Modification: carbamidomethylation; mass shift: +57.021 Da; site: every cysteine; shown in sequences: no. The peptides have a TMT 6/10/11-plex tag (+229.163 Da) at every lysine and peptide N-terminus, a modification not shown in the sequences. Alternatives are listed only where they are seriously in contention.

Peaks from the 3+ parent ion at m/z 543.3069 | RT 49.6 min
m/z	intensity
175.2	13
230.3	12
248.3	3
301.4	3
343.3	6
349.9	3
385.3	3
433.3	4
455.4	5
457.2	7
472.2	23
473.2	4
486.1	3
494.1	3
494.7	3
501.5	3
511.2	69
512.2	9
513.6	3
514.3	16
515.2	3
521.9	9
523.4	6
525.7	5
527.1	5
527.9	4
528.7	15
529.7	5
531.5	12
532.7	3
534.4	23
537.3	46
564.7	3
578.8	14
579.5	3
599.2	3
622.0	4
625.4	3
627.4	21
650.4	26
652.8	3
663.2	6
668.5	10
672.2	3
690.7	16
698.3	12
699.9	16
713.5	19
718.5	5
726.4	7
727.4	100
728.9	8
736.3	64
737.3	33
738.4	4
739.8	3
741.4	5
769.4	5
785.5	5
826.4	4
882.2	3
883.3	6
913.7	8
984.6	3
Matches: {"VGAGLASGTGRPAER": "confident, 99%"}
Molecular formula: C65[13C]4H119N22[15N]O22 | Monoisotopic mass: 1626.9005 Da | Mass error: -1.0 ppm | Matched intensity: 39% | Cleavages seen: 8 of 14 | Source protein: Replication protein A subunit (PAPYR_1678, A0ABQ8UX76) | Order not fixed by the main ion series: A3-G4, G8-R11, P12-E14
Fragment ions: 175.2 = y1+, 472.2 = y4+, 473.2 = y4+ isotope, 514.3 = b4+, 515.2 = b4+ isotope, 537.3 = precursor-H2O+++, 578.8 = b11++, 622.0 = y13++, 627.4 = b5+, 650.4 = y14++, 698.3 = b6+, 727.4 = b14++, 769.4 = y7-NH3+, 785.5 = b7+, 826.4 = y8-NH3+

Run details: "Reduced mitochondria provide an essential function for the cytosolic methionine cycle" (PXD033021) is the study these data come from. The specimen is from Paratrimastix pyriformis. Recorded for this sample: material: cells; tmt channels: differential centrifugation subcellular fractions (LOPIT). The proteins were cleaved with trypsin. Spectra were recorded on Orbitrap Fusion using CID fragmentation. Expect fragment mass errors of up to 0.5 m/z.